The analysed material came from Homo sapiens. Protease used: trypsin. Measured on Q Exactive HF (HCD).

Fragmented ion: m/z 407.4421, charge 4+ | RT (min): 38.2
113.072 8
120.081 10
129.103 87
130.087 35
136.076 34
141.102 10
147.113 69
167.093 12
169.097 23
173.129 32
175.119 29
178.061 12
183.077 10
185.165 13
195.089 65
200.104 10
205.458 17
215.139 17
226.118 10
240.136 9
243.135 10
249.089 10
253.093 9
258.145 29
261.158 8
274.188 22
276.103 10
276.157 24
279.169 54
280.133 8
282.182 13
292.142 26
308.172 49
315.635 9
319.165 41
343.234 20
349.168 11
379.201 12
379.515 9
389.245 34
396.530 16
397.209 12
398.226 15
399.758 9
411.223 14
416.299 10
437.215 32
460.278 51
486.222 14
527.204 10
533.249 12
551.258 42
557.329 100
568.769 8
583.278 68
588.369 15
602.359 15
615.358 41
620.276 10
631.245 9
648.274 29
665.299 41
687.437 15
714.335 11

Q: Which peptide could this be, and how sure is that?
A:
1. AQYQHDTSLPHC(+71.04)R [90%]

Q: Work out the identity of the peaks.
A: 175.12 = y1 +R, 349.17 = y2 +C(+71.04), 486.22 = y3 +H, 583.28 = y4 +P, 292.14 = y4^2, 568.77 = y9^2, 379.52 = y9^3, 714.34 = y11^2 +YQ, 200.10 = b2 +AQ, 183.08 = b2-NH3, 136.08 = immonium Y

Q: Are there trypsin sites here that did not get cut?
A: None present.

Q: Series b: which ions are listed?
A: b2.

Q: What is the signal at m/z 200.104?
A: m/z 200.104 represents b2, namely the first 2 residues (AQ), charge 1+.